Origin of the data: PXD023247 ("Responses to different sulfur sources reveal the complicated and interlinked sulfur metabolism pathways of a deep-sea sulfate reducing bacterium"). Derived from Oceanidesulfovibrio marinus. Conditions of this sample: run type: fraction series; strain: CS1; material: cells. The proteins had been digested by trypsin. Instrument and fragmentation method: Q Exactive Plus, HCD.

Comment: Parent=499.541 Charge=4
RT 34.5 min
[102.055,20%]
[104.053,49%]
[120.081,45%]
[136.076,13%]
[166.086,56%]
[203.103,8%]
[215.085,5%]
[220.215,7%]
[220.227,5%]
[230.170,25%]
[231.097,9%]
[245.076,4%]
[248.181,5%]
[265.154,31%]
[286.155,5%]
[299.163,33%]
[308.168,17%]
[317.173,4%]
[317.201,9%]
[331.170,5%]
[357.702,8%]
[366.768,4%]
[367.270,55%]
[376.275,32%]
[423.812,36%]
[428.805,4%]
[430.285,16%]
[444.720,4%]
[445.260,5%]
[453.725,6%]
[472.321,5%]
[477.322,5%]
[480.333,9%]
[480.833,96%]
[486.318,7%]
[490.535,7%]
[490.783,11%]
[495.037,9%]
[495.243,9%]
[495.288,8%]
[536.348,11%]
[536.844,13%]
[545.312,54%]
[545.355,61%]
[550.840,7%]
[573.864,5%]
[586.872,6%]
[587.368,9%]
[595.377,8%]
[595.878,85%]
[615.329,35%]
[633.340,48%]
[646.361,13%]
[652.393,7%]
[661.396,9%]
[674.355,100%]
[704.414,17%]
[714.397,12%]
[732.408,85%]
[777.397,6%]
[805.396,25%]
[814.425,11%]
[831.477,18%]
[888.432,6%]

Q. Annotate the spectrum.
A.
m/z 376.275: y1 +K[TMT6plex]
m/z 367.270: y2^2 +K[TMT6plex]
m/z 423.812: y3^2 +L
m/z 480.833: y4^2 +N
m/z 545.355: y5^2 +E
m/z 595.878: y6^2 +T
m/z 661.396: y7^2 +M
m/z 317.201: b1 +[TMT6plex]-S
m/z 430.285: b2 +I
m/z 545.312: b3 +D
m/z 674.355: b4 +E
m/z 805.396: b5 +M
m/z 472.321: y4-NH3^2
m/z 536.348: y5-H2O^2
m/z 536.844: y5-NH3^2
m/z 586.872: y6-H2O^2
m/z 587.368: y6-NH3^2
m/z 652.393: y7-H2O^2
m/z 888.432: b6-H2O
m/z 646.361: a4
m/z 777.397: a5
m/z 495.037: precursor-H2O^4
m/z 495.288: precursor-NH3^4
m/z 203.103: int. TE-CO
m/z 231.097: int. TE
m/z 245.076: int. DE
m/z 102.055: immonium E
m/z 104.053: immonium M
m/z 230.170: cleaved tag

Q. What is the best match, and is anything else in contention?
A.
1. [TMT6plex]-SIDEMTENLK[TMT6plex]K[TMT6plex] [99%]

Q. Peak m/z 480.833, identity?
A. For m/z 480.833, the assignment is y4^2: the last 4 residues (NLKK), charge 2+.

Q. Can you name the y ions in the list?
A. y1, y2, y3, y4, y5, y6 and y7.

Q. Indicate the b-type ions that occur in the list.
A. b1, b2, b3, b4 and b5.